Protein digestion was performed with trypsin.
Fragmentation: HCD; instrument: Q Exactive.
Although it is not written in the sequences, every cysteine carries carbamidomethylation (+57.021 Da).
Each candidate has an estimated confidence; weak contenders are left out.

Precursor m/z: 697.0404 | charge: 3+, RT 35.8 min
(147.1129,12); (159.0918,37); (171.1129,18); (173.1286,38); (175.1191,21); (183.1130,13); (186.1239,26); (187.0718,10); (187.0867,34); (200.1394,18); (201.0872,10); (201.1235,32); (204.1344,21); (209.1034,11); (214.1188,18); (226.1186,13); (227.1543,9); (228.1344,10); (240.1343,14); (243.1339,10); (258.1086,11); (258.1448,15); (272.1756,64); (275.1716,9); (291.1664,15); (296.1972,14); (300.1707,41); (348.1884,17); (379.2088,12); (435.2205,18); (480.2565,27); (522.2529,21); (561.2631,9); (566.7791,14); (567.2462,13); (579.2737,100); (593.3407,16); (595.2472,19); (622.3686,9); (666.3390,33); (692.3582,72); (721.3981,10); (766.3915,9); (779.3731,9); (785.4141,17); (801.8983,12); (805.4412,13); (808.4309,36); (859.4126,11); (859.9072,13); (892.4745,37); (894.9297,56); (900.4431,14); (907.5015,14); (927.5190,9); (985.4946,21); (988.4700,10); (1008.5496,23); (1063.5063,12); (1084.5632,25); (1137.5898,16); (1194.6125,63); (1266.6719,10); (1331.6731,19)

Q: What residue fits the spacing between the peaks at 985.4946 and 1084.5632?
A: The separation is 99.0686, consistent with valine (V) at residue mass 99.0684.

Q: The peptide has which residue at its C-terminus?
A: K = lysine.

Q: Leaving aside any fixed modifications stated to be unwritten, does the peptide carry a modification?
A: None.

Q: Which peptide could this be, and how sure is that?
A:
* GISLEANKGDVISIIGSSGSGK (prob. 0.99)

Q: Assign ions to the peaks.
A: 147.1129 (y1), 171.1129 (b2), 186.1239 (y2-H2O), 204.1344 (y2), 240.1343 (b3-H2O), 258.1448 (b3), 291.1664 (y3), 348.1884 (y4), 435.2205 (y5), 522.2529 (y6), 561.2631 (y7-H2O), 579.2737 (y7), 692.3582 (y8), 805.4412 (y9), 892.4745 (y10), 985.4946 (b10), 1084.5632 (b11), 1266.6719 (b13-H2O)
Likely also present: LWADAEAHGETVSQITGFR, 3+, precursor 696.68. Ions: 175.1191 (y1), 300.1707 (b2), 379.2088 (y3), 480.2565 (y4), 593.3407 (y5), 721.3981 (y6), 808.4309 (y7), 907.5015 (y8), 1008.5496 (y9), 1137.5898 (y10), 1194.6125 (y11), 1331.6731 (y12)